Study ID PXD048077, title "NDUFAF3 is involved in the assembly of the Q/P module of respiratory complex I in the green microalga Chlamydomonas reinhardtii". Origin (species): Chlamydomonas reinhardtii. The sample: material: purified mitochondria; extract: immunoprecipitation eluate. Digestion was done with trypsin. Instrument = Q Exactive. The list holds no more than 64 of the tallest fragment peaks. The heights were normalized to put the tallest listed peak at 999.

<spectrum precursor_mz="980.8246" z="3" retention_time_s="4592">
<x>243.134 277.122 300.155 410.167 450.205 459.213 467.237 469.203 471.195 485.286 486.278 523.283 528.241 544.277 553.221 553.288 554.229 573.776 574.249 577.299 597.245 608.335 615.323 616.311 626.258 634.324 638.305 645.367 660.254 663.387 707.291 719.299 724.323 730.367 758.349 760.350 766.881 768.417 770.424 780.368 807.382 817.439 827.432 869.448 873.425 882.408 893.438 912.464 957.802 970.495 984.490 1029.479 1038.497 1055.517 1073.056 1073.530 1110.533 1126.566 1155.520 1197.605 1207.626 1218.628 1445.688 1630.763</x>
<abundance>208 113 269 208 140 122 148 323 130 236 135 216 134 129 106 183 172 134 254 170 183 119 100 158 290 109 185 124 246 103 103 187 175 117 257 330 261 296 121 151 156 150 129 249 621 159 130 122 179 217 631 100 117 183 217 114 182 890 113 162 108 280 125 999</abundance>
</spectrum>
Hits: {"AGQETSSVLC[+57.0215]LEVANALAAADTPWNPVR": "good, 90%"}
Modifications: carbamidomethylation on C10 | Monoisotopic mass: 2939.4447 Da | Precursor error: +2.5 ppm | Bonds covered: 12 of 27 | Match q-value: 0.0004 | Protein: Acetyl-coenzyme A synthetase (CHLRE_07g353450v5, A8JFR9) | Species: Chlamydomonas reinhardtii
Annotated peaks:
243.134  internal LE
300.155  internal EVA
469.203  b5-H2O
485.286  y4
486.278  internal VLC[+57.0215]L
574.249  b6
760.350  b8
768.417  y6
869.448  y7
873.425  b9
984.490  y8
1038.497  y9-NH3
1055.517  y9
1126.566  y10
1197.605  y11
1218.628  y23-H2O²⁺
1445.688  b14
1630.763  b16